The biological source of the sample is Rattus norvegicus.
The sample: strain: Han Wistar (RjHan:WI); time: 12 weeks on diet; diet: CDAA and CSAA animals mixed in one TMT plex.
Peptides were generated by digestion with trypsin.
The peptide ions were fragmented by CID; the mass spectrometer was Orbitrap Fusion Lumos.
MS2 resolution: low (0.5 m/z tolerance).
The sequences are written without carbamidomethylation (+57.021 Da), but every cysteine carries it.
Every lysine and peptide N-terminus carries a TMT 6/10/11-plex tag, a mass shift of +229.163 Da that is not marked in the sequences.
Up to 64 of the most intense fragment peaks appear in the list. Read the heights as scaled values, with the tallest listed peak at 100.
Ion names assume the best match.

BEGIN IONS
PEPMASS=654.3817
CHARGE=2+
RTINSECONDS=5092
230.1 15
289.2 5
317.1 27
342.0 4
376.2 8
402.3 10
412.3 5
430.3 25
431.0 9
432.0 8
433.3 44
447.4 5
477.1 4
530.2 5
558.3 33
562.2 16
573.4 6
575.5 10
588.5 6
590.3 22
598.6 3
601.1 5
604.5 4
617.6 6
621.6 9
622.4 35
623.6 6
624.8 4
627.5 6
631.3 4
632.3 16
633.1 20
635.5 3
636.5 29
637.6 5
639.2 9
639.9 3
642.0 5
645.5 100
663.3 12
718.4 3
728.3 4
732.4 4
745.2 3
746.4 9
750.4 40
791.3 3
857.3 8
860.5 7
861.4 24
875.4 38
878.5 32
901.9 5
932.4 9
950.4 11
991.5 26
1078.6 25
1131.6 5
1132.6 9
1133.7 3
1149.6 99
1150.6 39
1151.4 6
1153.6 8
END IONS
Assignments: a1 289.2, b1 317.1, y1 376.2, a2 402.3, b2-H2O 412.3, b2 430.3, y2 433.3, a3 530.2, b3 558.3, y3 562.2, b4-H2O 627.5, precursor-H2O²⁺ 645.5, y4 663.3, a5 718.4, y5-H2O 732.4, b5 746.4, y5 750.4, y6-H2O 860.5, y6-NH3 861.4, b6 875.4, y6 878.5, b7 932.4, y7 991.5
Ranking:
1. SIQSTEGK, 0.99
Molecular formula: C50[13C]8H100N12[15N]2O19 | Calculated mass: 1306.7498 Da | Error: -0.7 ppm | Explained intensity: 50% | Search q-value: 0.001 | Observed mass: 1306.749 Da | Residues whose order the peaks leave open: none